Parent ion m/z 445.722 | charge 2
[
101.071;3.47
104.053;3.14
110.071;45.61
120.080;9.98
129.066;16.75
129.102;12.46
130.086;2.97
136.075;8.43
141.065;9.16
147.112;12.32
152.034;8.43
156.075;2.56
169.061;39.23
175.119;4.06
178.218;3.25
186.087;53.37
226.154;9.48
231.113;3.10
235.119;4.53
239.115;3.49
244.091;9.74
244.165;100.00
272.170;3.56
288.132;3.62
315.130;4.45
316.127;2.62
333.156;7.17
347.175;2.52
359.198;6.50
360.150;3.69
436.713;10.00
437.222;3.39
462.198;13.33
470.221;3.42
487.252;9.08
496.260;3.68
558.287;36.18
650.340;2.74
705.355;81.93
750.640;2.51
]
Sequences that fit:
1) GQFAQDPK: 99%
Mods: none | Chemical formula: C39H59N11O13 | Monoisotopic mass: 889.4294 Da | Share of listed intensity explained: 75% | Backbone bonds with an ion: 5 of 7 | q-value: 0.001 | Peptide ends: one end was not made by the enzyme | Order not shown by the fragments: G1-Q2, Q5-D6
Ions assigned: y1 at 147.112; y2 at 244.165; y4 at 487.252; y5 at 558.287; y6 at 705.355; b2 at 186.087; b3 at 333.156; y1-H2O at 129.102; y1-NH3 at 130.086; y2-H2O at 226.154; y4-NH3 at 470.221; b2-NH3 at 169.061; b3-NH3 at 316.127; precursor-H2O++ at 436.713; internal-QD at 244.091; internal-AQD at 315.130; internal-QFA at 347.175; internal-FAQD at 462.198; immonium Q at 101.071; immonium F at 120.080; precursor-H2O++ 13C at 437.222

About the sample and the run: Sample details: run type: standard; material: synthetic tryptic peptide pool. MS2 spectra: HCD, acquired on Orbitrap Fusion ETD. Material: synthetic peptides.